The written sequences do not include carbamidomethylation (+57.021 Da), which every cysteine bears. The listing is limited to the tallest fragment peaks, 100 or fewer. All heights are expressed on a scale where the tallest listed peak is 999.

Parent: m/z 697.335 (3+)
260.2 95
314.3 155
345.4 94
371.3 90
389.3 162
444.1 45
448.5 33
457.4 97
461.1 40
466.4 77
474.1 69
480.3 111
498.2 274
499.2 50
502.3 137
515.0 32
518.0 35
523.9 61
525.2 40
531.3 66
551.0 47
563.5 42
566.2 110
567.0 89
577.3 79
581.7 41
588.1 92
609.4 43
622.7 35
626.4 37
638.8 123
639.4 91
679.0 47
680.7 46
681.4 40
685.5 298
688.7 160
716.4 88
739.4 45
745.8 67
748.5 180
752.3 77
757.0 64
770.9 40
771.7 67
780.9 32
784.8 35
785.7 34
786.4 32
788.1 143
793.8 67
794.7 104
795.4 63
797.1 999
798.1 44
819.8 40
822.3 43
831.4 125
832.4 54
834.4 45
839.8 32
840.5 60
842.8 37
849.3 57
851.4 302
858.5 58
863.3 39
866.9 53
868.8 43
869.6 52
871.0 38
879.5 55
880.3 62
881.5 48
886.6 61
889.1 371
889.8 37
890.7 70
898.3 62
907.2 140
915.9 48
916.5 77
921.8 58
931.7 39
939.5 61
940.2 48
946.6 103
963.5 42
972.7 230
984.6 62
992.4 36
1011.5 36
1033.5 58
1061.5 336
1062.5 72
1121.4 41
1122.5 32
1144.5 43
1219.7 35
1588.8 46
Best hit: VLTPSPPGS[+79.9663]IDDDDVLELK (65%) / VLTPS[+79.9663]PPGSIDDDDVLELK (30%)
Precursor neutral mass: 2088.983 Da
Fragment ions for the leading candidate: 260.2 (y2+), 389.3 (y3+), 502.3 (y4+), 716.4 (y6+), 831.4 (y7+), 946.6 (y8+), 1061.5 (y9+), 531.3 (y9++), 588.1 (y10++), 748.5 (y13++), 797.1 (y14++), 889.1 (y16++), 939.5 (y17++), 314.3 (b3+), 498.2 (b5+), 916.5 (b9+), 1144.5 (b11+), 1588.8 (b15+), 794.7 (b15++), 851.4 (b16++), 915.9 (b17++), 972.7 (b18++), 371.3 (y3-H2O+), 788.1 (y14-H2O++), 480.3 (b5-H2O+), 577.3 (b6-H2O+), 1011.5 (b10-H2O+), 466.4 (b10-H3PO4++), 523.9 (b11-H3PO4++), 638.8 (b13-H3PO4++), 499.2 (b5+ isotope), 832.4 (y7+ isotope), 1062.5 (y9+ isotope)

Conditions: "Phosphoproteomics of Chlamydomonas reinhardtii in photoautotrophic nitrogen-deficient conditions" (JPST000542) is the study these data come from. Conditions of this sample: organism: Chlamydomonas reinhardtii; material: cells; genotype: wild type; medium: photoautotrophic, nitrogen-deficient, air with 5% CO2. Cleavage enzyme: trypsin. The measurements were made on LTQ Orbitrap. Fragment masses are of low resolution, good to about 0.5 m/z.